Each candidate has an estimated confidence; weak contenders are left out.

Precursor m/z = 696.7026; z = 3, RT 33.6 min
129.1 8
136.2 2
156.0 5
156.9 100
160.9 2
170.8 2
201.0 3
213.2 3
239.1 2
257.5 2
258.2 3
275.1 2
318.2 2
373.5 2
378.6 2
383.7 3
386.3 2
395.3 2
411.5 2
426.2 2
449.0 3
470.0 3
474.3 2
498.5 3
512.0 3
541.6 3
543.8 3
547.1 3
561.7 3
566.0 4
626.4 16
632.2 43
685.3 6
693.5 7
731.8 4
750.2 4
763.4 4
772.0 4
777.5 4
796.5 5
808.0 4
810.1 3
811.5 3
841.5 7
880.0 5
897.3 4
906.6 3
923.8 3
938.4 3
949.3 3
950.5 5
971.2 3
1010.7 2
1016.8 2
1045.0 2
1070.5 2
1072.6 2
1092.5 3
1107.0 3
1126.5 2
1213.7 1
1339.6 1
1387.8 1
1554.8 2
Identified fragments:
| m/z | ion |
|---|---|
| 275.1 | y2 |
| 474.3 | y4 |
| 950.5 | y8 |
| 923.8 | y16 2+ |
| 156.9 | b3 2+ |
| 685.3 | b6 |
| 897.3 | b8 |
| 808.0 | b14 2+ |
| 258.2 | y2-NH3 |
| 386.3 | y3-NH3 |
| 136.2 | Imm-Y |
Peptide matches:
* KLAEENPDLQEAYIAKQK: almost certain
Modifications: none; Chemical formula: C92H150N24O31; Calculated mass: 2087.0899 Da; Matched intensity: 39%; From protein: Ganglioside-induced differentiation-associated protein 1 (Gdap1, O88741); Organism: Mus musculus; Precursor neutral mass: 2087.086 Da

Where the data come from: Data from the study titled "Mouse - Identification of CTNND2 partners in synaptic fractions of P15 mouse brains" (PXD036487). Sample: Mus musculus. Sample details: strain: Swiss; material: brain synaptic membrane fraction; time: postnatal day 15. Enzyme: trypsin. Instrument: Orbitrap Fusion, HCD. The fragment scans are low resolution (about ±0.5 m/z).